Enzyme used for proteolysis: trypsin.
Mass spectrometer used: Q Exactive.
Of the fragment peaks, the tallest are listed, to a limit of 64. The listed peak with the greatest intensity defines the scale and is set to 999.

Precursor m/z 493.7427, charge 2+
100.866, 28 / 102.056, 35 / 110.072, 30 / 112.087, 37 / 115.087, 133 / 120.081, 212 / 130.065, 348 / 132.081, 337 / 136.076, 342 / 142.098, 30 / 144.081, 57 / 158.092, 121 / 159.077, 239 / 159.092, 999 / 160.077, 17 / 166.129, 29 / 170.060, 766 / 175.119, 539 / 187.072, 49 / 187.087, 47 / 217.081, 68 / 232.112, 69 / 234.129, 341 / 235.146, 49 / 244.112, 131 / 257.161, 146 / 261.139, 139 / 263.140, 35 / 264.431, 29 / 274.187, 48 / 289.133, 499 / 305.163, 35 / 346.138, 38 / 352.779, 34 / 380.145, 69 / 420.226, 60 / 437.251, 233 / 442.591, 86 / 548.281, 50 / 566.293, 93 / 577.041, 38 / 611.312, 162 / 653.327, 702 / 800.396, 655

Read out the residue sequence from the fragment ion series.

With a charge of 2+, the precursor at m/z 493.7427 amounts to 985.471 Da as a neutral molecule.

Start at 19.018 (water plus a proton) and follow the y series from the C-terminus:
y1 175.119: +156.101 = R
y2 274.187: +99.068 = V
y3 437.251: +163.064 = Y
y4 566.293: +129.042 = E
y5 653.327: +87.034 = S
y6 800.396: +147.069 = F
Remainder from the last y ion to MH+: 186.08 = W

The peptide in the match is WFSEYVR, at 985.466 Da by calculation.

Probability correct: 0.99
Identified fragments:
175.119  y1
274.187  y2
437.251  y3
566.293  y4
653.327  y5
800.396  y6
158.092  y1-NH3
257.161  y2-NH3
420.226  y3-NH3
548.281  y4-H2O
217.081  int(SE)
235.146  int(YV-CO)
263.140  int(YV)
380.145  int(SEY)
102.056  imm. E
112.087  imm. R-NH3
120.081  imm. F
136.076  imm. Y
159.092  imm. W